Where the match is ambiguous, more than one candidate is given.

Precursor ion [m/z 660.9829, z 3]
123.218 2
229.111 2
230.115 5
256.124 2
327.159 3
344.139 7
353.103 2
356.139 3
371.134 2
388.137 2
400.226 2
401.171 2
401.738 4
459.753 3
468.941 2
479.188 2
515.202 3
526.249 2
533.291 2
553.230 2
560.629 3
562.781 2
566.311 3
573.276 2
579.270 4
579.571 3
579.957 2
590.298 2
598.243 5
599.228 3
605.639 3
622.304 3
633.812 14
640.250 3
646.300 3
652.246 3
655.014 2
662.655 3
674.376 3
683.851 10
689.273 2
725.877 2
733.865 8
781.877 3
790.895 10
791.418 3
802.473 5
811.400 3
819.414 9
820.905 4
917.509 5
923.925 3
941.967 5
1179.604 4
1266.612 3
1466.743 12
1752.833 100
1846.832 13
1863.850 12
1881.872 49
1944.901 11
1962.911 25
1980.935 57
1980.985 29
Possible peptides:
1) VEDGNTVSDFDKEEIKR: 99%
Elemental formula: C83H133N23O33
Calculated mass: 1979.9436 Da
Precursor error: -8.4 ppm
Share of listed intensity explained: 62%
Bonds covered: 10 of 16
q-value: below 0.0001
Order taken from the database: T6-V7, D9-F10, E13-R17
Assignments:
ion	m/z
b3	344.139
b4	401.171
y6++	401.738
b5	515.202
y9++	590.298
b6-H2O	598.243
b6-NH3	599.228
y10++	633.812
y5	674.376
y12++	733.865
y13-H2O++	781.877
y13++	790.895
y6	802.473
y14++	819.414
y7	917.509
y9	1179.604
y10	1266.612
y12	1466.743
y15	1752.833
y16-H2O	1863.850
y16	1881.872
precursor	1980.935

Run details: Protein cleavage by trypsin.